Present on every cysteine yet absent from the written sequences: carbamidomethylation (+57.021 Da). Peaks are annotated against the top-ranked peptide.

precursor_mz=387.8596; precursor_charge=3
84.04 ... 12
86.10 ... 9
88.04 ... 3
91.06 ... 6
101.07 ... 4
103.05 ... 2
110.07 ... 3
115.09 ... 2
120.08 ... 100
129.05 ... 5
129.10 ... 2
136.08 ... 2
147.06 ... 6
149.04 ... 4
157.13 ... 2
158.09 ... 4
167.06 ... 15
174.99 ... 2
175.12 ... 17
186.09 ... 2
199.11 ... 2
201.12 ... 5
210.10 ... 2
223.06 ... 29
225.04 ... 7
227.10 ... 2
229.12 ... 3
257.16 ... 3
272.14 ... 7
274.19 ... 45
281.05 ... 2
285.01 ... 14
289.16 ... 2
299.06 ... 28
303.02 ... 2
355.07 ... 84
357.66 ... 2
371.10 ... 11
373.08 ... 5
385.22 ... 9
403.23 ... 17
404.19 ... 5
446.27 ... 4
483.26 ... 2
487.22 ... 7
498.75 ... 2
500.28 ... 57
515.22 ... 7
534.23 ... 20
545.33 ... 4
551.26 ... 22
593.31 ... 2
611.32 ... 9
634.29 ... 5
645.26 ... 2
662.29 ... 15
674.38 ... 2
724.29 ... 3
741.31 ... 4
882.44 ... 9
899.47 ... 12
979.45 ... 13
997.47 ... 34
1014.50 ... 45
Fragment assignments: 84.04: imm. E-H2O, 88.04: imm. D, 101.07: imm. Q, 120.08: imm. F, 158.09: y1-NH3+, 175.12: y1+, 199.11: internal-PE-CO, 201.12: internal-EV-CO, 210.10: b3++, 227.10: internal-PE, 229.12: internal-EV, 257.16: y2-NH3+, 272.14: internal-DR, 274.19: y2+, 385.22: y3-H2O+, 403.23: y3+, 483.26: y4-NH3+, 498.75: y8-H2O++, 500.28: y4+, 515.22: internal-DRDQ, 534.23: b4+, 611.32: y5-NH3+, 645.26: b5-NH3+, 662.29: b5+, 882.44: y7-NH3+, 899.47: y7+, 997.47: y8-NH3+, 1014.50: y8+
Rank 1: FDRDQPEVR
Certainty: 99%
PTMs: none; Elemental formula: C49H76N16O17; Calculated mass: 1160.5574 Da; Matched intensity: 58%; Taxon: Pseudomonas aeruginosa; Neutral mass: 1160.557 Da; Order not shown by the fragments: none

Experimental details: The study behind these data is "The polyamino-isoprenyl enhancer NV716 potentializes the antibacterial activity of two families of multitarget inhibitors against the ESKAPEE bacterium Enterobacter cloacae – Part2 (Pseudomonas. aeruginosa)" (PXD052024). Sample species: Pseudomonas aeruginosa BWHPSA046. Recorded for this sample: strain: PAO1; material: total cell lysate; extract: streptavidin enrichment of desthiobiotin-clicked proteins. Digested with trypsin. Run on Q Exactive Plus. Charge deconvolution was applied to those fragments whose charge was readable.